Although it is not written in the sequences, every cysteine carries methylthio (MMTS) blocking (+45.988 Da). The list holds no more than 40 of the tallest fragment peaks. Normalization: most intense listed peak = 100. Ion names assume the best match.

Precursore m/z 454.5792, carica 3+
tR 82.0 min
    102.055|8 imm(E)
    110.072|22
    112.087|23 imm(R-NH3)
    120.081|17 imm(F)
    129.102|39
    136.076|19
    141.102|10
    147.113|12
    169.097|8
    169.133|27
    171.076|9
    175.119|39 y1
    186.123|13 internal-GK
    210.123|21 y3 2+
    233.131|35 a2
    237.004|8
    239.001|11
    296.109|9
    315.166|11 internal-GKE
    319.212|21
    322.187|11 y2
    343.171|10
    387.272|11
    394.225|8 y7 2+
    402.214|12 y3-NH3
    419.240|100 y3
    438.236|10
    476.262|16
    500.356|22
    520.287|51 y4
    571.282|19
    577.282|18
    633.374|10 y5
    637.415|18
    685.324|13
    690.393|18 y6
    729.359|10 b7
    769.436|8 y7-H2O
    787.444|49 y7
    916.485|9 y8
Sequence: M[Oxidation]LGKEPGLTPFR [99%]
Modified residues: oxidation on M1
Formula: C61H100N16O17S
Theoretical neutral mass: 1360.7173 Da
Mass error: -1.1 ppm
Matched intensity: 58%
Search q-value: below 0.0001
Taxon: Saccharomyces cerevisiae
Observed mass: 1360.716 Da

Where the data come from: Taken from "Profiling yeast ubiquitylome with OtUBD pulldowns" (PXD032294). The sample under study is from Saccharomyces cerevisiae. Experimental condition: material: whole cell lysate, affinity pulldown eluate; medium: YPD; time: mid-exponential phase. Enzyme used for proteolysis: trypsin. MS/MS acquired on Q Exactive.